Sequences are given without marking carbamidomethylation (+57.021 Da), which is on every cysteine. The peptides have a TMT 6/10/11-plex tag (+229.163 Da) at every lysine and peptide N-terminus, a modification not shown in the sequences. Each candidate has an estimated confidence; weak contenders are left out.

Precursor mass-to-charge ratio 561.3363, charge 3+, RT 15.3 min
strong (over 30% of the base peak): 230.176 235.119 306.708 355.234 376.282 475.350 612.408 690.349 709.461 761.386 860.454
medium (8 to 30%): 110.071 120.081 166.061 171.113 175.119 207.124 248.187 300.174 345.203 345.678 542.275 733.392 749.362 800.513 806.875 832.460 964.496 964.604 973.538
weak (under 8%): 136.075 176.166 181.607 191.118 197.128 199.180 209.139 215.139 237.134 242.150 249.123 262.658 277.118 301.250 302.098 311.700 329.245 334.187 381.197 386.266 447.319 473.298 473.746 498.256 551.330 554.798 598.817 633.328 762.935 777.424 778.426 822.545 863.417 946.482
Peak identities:
  376.28 y1+
  475.35 y2+
  612.41 y3+
  306.71 y3++
  709.46 y4+
  355.23 y4++
  822.55 y5+
  329.25 b1+
  386.27 b2+
  473.30 b3+
  633.33 b4+
  690.35 b5+
  761.39 b6+
  860.45 b7+
  973.54 b8+
  301.25 a1+
  733.39 a6+
  832.46 a7+
  171.11 int. AV
  207.12 int. PH-CO
  209.14 int. HV-CO
  235.12 int. PH
  237.13 int. HV
  110.07 imm. H
Possible identities: {"VGSCGAVLPHVK": "99%"}
Mods: only the fixed ones
Calculated monoisotopic mass: 1680.9751 Da
Error: +7.1 ppm
Backbone bonds with an ion: 11 of 11
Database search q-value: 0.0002
Protein match: Purine nucleoside phosphorylase DeoD-type (deoD, P0ABP9)
Taxon: Escherichia coli
Measured neutral mass: 1680.987 Da

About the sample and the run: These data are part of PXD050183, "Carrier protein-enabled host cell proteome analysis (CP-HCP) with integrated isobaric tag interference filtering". The sample originates from Escherichia coli. Experimental condition: strain: DH5-alpha; material: cell lysate digest; medium: LB broth. The peptides come from proteins digested with trypsin. How were the spectra acquired? On Orbitrap Fusion, using HCD.